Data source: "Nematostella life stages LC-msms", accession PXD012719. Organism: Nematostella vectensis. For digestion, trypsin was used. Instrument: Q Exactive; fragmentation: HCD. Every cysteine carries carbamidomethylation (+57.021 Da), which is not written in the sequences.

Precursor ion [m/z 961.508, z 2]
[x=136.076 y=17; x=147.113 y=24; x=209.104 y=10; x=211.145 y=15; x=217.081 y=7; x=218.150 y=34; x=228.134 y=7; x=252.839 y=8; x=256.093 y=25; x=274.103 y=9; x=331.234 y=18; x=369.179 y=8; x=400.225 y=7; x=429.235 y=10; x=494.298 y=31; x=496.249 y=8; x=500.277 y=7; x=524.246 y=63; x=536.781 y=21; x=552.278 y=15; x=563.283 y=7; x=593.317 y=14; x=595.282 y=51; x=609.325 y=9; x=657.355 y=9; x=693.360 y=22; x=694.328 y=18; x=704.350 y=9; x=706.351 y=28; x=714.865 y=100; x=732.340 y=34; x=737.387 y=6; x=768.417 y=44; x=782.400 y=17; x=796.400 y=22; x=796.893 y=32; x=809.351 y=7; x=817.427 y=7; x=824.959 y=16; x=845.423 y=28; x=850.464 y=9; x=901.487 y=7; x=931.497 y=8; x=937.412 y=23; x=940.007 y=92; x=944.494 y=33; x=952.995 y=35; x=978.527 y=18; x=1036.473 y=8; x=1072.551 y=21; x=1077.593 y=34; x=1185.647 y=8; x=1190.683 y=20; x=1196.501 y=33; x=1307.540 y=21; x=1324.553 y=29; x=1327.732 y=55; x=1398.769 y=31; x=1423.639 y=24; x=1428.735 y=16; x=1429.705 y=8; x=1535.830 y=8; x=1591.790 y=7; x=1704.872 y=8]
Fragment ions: 147.113 is y(1) +K, 218.150 is y(2) +A, 331.234 is y(3) +L, 494.298 is y(4) +Y, 609.325 is y(5) +D, 737.387 is y(6) +Q, 850.464 is y(7) +L, 978.527 is y(8) +Q, 1077.593 is y(9) +V, 1190.683 is y(10) +L, 1327.732 is y(11) +H, 1398.769 is y(12) +A, 1535.830 is y(13) +H, 768.417 is y(13)++, 824.959 is y(14)++ +I, 274.103 is b(2) +(+43.01)-TE, 524.246 is b(4) +IH, 595.282 is b(5) +A, 732.340 is b(6) +H, 845.423 is b(7) +L, 944.494 is b(8) +V, 1072.551 is b(9) +Q, 536.781 is b(9)++, 1185.647 is b(10) +L, 593.317 is b(10)++, 657.355 is b(11)++ +Q, 1428.735 is b(12) +D, 714.865 is b(12)++, 1591.790 is b(13) +Y, 796.400 is b(13)++, 1704.872 is b(14) +L, 256.093 is b(2)-H2O, 369.179 is b(3)-H2O, 706.351 is b(12)-NH3++, 496.249 is a(4), 704.350 is a(6), 817.427 is a(7), 952.995 is p-NH3++, 209.104 is int HA, 228.134 is int VQ, 136.076 is immonium Y
Assignment: (+43.01)-TEIHAHLVQLQDYLAK
How sure: 0.75
Runners-up: none close
Precursor neutral mass: 1921.001 Da